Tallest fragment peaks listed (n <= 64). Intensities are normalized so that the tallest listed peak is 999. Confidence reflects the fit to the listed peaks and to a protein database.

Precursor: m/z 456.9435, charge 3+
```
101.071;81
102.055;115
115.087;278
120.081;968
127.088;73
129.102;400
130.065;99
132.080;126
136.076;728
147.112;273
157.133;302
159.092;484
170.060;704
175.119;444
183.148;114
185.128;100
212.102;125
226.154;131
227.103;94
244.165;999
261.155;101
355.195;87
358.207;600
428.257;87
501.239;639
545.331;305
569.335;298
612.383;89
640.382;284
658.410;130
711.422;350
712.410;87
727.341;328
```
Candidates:
1. IRGEIAALTSLPK (0.99)
Mods: none
Chemical formula: C61H109N17O18
Precursor error: -3.6 ppm
Matched intensity: 35%
Cleavages seen: 6 of 12
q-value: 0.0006
Observed mass: 1367.809 Da
Residues whose order the peaks leave open: I1-I5, T9-L11
Assignments:
y2 244.165
y1-H2O 129.102
b7 711.422
y5 545.331
b5 569.335
b6 640.382
y1 147.112
y2-H2O 226.154
y6 658.410
imm. E 102.055
a6 612.383
y7-NH3 712.410
b2-NH3^2 127.088

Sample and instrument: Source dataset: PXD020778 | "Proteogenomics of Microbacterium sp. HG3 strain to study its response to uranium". Taxonomy: Microbacterium sp. Recorded for this sample: strain: HG3. Digestion protease: trypsin. Recorded on Q Exactive HF.